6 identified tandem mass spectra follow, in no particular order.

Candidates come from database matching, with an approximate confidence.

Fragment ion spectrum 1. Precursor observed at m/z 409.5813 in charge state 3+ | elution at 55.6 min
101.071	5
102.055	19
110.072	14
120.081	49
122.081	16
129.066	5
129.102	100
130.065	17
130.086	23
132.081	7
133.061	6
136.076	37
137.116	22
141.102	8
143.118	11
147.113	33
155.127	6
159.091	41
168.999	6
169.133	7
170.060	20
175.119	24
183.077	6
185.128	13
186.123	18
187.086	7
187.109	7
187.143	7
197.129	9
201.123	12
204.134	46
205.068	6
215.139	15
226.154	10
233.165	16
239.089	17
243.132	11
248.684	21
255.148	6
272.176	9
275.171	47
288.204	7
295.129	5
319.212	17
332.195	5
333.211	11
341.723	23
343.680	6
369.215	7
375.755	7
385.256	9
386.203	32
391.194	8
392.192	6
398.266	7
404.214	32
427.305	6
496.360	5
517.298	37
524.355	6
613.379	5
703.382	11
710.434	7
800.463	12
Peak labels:
y1-H2O 129.102
y3 275.171
y2 204.134
Imm-W 159.091
y5 517.298
y1 147.113
y4-H2O 386.203
y4 404.214
y1-NH3 130.086
Imm-E 102.055
y2-H2O 186.123
y6 703.382
b2 226.154
b6 710.434
y2-NH3 187.109
y6-NH3^2 343.680
b5 524.355
internal KKGI 427.305
a5 496.360
First choice: PKKGIWLEAGK - very high
Bond coverage: 7 of 10
Protein's organism: Homo sapiens
Residues whose order the peaks leave open: P1-K2, K3-I5

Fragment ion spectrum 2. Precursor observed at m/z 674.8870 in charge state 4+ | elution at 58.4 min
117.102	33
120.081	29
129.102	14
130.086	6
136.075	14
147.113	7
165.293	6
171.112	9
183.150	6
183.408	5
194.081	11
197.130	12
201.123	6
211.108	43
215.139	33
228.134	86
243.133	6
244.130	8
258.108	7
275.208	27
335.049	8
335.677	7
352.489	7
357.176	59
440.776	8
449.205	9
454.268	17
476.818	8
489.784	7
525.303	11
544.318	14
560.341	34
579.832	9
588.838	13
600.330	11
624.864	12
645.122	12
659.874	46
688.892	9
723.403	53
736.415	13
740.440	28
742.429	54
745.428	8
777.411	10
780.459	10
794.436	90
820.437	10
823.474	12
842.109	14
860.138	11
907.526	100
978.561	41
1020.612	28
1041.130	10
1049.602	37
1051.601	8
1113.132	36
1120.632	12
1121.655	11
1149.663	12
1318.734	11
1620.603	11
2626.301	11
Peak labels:
y8 907.526
y7 794.436
internal LN 228.134
internal INE 357.176
y6 723.403
y13^2 659.874
y9 978.561
y10 1049.602
y5 560.341
y2 275.208
y8^2 454.268
Imm-Y 136.075
y1-H2O 129.102
b7-NH3 736.415
y11 1120.632
y13 1318.734
y10^2 525.303
y7-NH3 777.411
internal YGLD 449.205
internal GL 171.112
internal DK 244.130
y9^2 489.784
y1 147.113
y1-NH3 130.086
First choice: [Acetyl]-ITGLNVLRIINEPTAAAIAYGLDKK - high
Bond coverage: 10 of 24
Protein's organism: Homo sapiens
Residues whose order the peaks leave open: I1-E12, P13-T14, G21-D23

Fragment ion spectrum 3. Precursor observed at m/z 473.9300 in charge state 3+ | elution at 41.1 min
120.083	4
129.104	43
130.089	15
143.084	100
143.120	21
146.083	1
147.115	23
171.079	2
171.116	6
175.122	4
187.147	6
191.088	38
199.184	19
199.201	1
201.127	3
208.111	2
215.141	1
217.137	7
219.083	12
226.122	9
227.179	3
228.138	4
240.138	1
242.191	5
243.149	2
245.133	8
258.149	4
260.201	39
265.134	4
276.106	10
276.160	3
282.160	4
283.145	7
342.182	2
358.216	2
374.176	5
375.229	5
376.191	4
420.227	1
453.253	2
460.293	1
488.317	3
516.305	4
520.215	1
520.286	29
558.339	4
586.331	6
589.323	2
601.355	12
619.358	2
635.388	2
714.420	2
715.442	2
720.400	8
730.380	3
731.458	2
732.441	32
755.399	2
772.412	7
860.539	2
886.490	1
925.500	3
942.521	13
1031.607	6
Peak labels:
y1-H2O 129.104
y2 260.201
a2 191.088
y6 732.441
y1 147.115
y1-NH3 130.089
y11^2 601.355
b2 219.083
b3 276.106
y9 1031.607
internal PFLDI 586.331
y2-H2O 242.191
y3 375.229
Imm-F 120.083
internal GIG 228.138
y9^2 516.305
internal FLD 376.191
y4 488.317
y7 860.539
y5 635.388
internal GIGN 342.182
internal PFL 358.216
First choice: SMGIGNKPFLDIK - very high
Bond coverage: 10 of 12
Protein's organism: Homo sapiens
Residues whose order the peaks leave open: S1-M2, G5-N6

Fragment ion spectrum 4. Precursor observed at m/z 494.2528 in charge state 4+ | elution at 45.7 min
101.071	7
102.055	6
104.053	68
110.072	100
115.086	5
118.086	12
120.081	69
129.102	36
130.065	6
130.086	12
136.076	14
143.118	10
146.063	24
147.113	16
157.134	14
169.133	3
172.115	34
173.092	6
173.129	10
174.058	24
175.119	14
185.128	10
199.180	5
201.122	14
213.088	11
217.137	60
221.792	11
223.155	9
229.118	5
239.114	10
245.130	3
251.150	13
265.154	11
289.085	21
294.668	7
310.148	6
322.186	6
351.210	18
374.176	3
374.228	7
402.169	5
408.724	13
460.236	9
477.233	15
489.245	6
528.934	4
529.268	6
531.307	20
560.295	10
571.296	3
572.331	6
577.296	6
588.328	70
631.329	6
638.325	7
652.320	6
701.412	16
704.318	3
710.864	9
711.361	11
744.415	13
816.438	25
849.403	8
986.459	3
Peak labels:
Imm-H 110.072
Imm-F 120.081
Imm-M 104.053
a2 217.137
y4 477.233
y1 118.086
y2 265.154
y12^2+i 711.361
y12^2 710.864
y7 849.403
internal HLA 322.186
y15^3 577.296
Imm-E 102.055
internal ATH 310.148
b2 245.130
y8 986.459
First choice: MLATHHLALHEDKPDFV - high
Bond coverage: 7 of 16
Protein's organism: Homo sapiens
Residues whose order the peaks leave open: M1-L2, A3-H5, H6-L9, E11-K13, P14-D15

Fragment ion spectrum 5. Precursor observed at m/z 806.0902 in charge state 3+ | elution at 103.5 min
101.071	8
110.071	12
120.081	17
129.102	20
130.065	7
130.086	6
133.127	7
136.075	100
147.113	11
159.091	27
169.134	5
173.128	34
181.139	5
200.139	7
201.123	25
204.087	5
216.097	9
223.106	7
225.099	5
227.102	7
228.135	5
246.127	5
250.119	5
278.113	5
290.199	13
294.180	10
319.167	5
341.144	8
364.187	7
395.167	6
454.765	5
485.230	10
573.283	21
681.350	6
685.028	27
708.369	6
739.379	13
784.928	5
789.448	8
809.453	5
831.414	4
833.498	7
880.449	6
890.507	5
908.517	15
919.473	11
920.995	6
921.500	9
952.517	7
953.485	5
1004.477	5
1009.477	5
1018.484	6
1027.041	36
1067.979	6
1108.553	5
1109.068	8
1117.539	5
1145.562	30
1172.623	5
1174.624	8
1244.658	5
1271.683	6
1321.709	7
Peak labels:
Imm-Y 136.075
y19^2 1027.041
a2 173.128
y10 1145.562
y19^3 685.028
b2 201.123
y10^2 573.283
y1-H2O 129.102
Imm-F 120.081
y20^3 739.379
y8 919.473
y1 147.113
internal PDGSK 485.230
y2 294.180
y17^2+i 921.500
internal PEN 341.144
b3 364.187
internal PE 227.102
y1-NH3 130.086
b12 1271.683
y17^2 920.995
y6 708.369
y14^2 784.928
y20^2 1108.553
y11 1244.658
b11 1172.623
First choice: SLYPDGSKPVKVPENPPSMVFK - high
Bond coverage: 10 of 21
Protein's organism: Homo sapiens
Residues whose order the peaks leave open: S1-L2, P4-D5, G6-K8, P9-K11, P13-E14, N15-P16, P17-V20

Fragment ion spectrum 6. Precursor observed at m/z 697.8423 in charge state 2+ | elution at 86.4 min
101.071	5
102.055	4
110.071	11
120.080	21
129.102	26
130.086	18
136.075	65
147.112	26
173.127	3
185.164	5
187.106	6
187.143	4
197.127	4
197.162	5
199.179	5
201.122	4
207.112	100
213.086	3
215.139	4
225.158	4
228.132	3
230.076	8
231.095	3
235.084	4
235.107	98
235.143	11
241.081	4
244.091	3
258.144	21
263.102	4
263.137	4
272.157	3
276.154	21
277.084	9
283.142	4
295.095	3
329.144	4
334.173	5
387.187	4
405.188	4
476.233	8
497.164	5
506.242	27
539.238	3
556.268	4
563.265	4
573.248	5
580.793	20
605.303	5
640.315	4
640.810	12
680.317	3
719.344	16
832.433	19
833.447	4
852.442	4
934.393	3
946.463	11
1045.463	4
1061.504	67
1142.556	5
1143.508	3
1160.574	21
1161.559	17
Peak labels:
a2 207.112
b2 235.107
y9 1061.504
Imm-Y 136.075
y4 506.242
y1-H2O 129.102
y1 147.112
y10 1160.574
y2 276.154
y2-H2O 258.144
y10^2 580.793
y7 832.433
y1-NH3 130.086
y6 719.344
internal YV-CO 235.143
y8 946.463
internal N[Deamidated]N 230.076
y5 605.303
b3 334.173
y10-H2O 1142.556
y3-H2O 387.187
internal VT 201.122
y3 405.188
Imm-E 102.055
internal VN[Deamidated]N 329.144
internal YV 263.137
internal TE 231.095
internal NL 228.132
internal VT-CO 173.127
internal TE-H2O 213.086
First choice: AYVN[Deamidated]NLNVTEEK - high
Bond coverage: 10 of 11
Protein's organism: Homo sapiens
Residues whose order the peaks leave open: A1-Y2

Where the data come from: The analysed material came from Homo sapiens. Fragmentation used: HCD.